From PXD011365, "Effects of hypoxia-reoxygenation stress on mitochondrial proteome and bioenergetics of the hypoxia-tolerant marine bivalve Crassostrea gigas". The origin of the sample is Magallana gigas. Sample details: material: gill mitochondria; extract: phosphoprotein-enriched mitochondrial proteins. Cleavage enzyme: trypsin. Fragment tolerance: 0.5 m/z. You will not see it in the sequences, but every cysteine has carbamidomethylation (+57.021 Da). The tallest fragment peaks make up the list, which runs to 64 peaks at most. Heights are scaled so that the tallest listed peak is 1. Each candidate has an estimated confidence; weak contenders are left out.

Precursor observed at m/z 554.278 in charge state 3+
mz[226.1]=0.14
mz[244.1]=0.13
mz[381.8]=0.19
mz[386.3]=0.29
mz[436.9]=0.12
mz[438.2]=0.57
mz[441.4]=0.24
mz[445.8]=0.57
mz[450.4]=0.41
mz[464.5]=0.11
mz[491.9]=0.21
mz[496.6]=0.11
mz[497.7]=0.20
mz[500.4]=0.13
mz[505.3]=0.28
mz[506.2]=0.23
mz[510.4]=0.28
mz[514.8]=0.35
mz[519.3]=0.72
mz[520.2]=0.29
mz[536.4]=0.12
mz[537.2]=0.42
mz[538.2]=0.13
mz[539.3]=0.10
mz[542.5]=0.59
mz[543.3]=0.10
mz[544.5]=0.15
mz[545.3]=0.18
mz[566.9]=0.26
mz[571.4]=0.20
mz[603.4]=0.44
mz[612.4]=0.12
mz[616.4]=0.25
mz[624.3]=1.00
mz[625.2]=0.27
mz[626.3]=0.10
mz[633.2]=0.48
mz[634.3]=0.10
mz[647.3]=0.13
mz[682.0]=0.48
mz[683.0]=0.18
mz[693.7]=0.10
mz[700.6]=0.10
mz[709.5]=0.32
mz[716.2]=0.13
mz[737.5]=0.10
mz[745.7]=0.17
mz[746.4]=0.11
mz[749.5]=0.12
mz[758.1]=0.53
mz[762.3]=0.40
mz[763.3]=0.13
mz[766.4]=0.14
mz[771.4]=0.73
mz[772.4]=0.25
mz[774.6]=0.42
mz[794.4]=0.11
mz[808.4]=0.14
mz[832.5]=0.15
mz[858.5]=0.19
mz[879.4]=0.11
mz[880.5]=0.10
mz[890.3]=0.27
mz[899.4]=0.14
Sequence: DKFEIEQFSVYQK, 0.99
Elemental formula: C77H113N17O24 | Calculated mass: 1659.8144 Da | Intensity explained: 58% | Residues whose order the peaks leave open: D1-K2, F3-E4
Fragment assignments:
226.1: b2-H2O
244.1: b2
381.8: b6++
386.3: y6++
438.2: y3
445.8: b7++
450.4: y7++
514.8: y8++
519.3: b8++ or y4-H2O
537.2: y4
538.2: y4 iso1
571.4: y9++
603.4: b10-H2O++
612.4: b10++
624.3: y5
625.2: y5 iso1
633.2: b5
634.3: b5 iso1
693.7: b11++
709.5: y11++
758.1: b12++
762.3: b6
763.3: b6 iso1
771.4: y6
772.4: y6 iso1
890.3: b7
899.4: y7